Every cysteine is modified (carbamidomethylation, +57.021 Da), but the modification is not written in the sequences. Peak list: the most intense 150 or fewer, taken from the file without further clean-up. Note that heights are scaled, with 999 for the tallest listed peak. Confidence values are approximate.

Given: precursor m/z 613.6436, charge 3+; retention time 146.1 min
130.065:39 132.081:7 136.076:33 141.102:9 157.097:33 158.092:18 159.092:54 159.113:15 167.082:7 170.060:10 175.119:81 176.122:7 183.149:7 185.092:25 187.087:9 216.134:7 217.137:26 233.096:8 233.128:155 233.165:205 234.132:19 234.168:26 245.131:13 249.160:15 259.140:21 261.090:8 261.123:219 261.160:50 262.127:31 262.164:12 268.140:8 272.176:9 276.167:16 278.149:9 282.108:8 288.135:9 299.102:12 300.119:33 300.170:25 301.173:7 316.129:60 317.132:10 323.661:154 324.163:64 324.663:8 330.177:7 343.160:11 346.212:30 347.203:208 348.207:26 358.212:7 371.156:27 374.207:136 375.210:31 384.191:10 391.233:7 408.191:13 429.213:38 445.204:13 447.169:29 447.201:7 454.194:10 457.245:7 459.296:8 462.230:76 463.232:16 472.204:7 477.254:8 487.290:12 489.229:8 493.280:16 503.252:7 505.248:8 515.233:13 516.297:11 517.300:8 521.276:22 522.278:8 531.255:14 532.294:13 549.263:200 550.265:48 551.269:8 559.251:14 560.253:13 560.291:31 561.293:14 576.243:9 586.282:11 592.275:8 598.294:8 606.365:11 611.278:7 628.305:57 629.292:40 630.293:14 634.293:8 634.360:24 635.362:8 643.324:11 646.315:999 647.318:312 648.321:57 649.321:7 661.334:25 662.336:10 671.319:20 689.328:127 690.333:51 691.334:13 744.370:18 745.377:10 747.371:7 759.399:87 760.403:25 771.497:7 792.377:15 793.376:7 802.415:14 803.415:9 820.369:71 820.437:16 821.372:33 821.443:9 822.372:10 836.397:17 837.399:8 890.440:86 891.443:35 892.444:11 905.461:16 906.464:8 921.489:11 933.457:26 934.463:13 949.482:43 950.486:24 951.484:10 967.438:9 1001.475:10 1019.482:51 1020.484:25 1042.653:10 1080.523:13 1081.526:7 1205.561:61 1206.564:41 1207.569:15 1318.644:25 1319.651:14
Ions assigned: 175.12: y(1), 276.17: y(2), 347.20: y(3), 462.23: y(4), 549.26: y(5), 646.32: y(6), 323.66: y(6)^2, 759.40: y(7), 890.44: y(8), 1019.48: y(9), 1205.56: y(10), 1318.64: y(11), 261.16: b(2), 358.21: b(3), 521.28: b(4), 634.36: b(5), 820.44: b(6), 949.48: b(7), 1080.52: b(8), 158.09: y(1)-NH3, 259.14: y(2)-NH3, 330.18: y(3)-NH3, 445.20: y(4)-NH3, 531.26: y(5)-H2O, 628.31: y(6)-H2O, 629.29: y(6)-NH3, 1001.48: y(9)-H2O, 233.17: a(2), 493.28: a(4), 606.37: a(5), 921.49: a(7), 157.10: internal-PS-CO, 167.08: internal-PS-H2O, 185.09: internal-PS, 217.14: internal-ML-CO, 233.10: internal-EM-CO, 233.13: internal-PY-CO, 245.13: internal-ML, 261.09: internal-EM, 261.12: internal-PY, 272.18: internal-IW-CO, 282.11: internal-PSD-H2O, 288.14: internal-WE-CO, 300.12: internal-PSD, 300.17: internal-IW, 316.13: internal-WE, 371.16: internal-PSDA, 374.21: internal-PYI, 408.19: internal-FPY, 429.21: internal-IWE, 447.17: internal-WEM, 463.23: internal-YIW, 472.20: internal-PSDAT, 560.25: internal-IWEM, 560.29: internal-PYIW, 592.28: internal-YIWE, 689.33: internal-PYIWE, 820.37: internal-PYIWEM, 136.08: immonium Y, 159.09: immonium W, 176.12: y(1) 13C, 234.13: internal-PY-CO 13C, 234.17: a(2) 13C, 262.13: internal-PY 13C, 262.16: b(2) 13C, 301.17: internal-IW 13C, 317.13: internal-WE 13C, 324.16: y(6)^2 13C, 324.66: y(6)^2 13C2, 348.21: y(3) 13C, 375.21: internal-PYI 13C, 522.28: b(4) 13C, 550.27: y(5) 13C, 551.27: y(5) 13C2, 561.29: internal-PYIW 13C, 630.29: y(6)-NH3 13C, 635.36: b(5) 13C, 647.32: y(6) 13C, 648.32: y(6) 13C2, 649.32: y(6) 13C3, 690.33: internal-PYIWE 13C, 691.33: internal-PYIWE 13C2, 760.40: y(7) 13C, 821.37: internal-PYIWEM 13C, 821.44: b(6) 13C, 822.37: internal-PYIWEM 13C2, 891.44: y(8) 13C, 892.44: y(8) 13C2, 950.49: b(7) 13C, 951.48: b(7) 13C2, 1020.48: y(9) 13C, 1081.53: b(8) 13C, 1206.56: y(10) 13C, 1207.57: y(10) 13C2, 1319.65: y(11) 13C
Peptide matches:
* LFPYIWEMLPSDATR - 99%
Molecular formula: C87H127N19O23S
Calculated monoisotopic mass: 1837.9073 Da
Mass error: +0.9 ppm
Explained intensity: 88%
Backbone bonds with an ion: 13 of 14
Species: Dicentrarchus labrax
Neutral mass: 1837.909 Da
Stretches of unproven order: L1-F2

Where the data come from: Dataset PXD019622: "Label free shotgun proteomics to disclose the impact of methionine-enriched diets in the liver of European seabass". Species of origin: Dicentrarchus labrax. Experimental condition: material: liver; time: 85 days of feeding. The peptides result from digestion with trypsin. Instrument: Q Exactive.